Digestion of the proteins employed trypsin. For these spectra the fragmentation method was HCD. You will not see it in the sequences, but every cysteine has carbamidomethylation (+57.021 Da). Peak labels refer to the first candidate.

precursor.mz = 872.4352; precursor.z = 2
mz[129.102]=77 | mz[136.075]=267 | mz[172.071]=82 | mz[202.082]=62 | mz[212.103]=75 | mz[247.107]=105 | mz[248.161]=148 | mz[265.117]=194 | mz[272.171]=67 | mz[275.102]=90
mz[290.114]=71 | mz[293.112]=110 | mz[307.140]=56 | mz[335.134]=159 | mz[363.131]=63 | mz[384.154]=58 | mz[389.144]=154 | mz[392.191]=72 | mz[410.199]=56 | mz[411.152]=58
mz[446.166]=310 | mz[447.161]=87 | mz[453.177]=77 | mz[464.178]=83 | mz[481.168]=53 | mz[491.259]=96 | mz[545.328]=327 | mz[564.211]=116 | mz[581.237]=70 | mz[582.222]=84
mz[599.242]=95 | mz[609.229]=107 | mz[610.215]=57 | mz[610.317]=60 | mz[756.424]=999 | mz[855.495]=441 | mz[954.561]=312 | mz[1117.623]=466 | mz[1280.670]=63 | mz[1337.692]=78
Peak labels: y2 +TK 248.16 | y5 +PTV 545.33 | y7 +PN 756.42 | y8 +V 855.50 | y9 +V 954.56 | y10 +Y 1117.62 | y11 +Y 1280.67 | y12 +G 1337.69 | b2 +EY 293.11 | b4 +NG 464.18 | y1-H2O 129.10 | b2-H2O 275.10 | b3-H2O 389.14 | b4-H2O 446.17 | b5-H2O 609.23 | b5-NH3 610.22 | a2 265.12 | internal-NG 172.07 | internal-PN 212.10 | internal-YNG 335.13 | internal-GYY 384.15 | internal-PNPTVT 610.32 | Y immonium 136.08
Candidate: EYNGYYVVPNPTVTK
Estimated probability: 99%
Modifications: none; Cleavages seen: 9 of 14; Precursor neutral mass: 1742.856 Da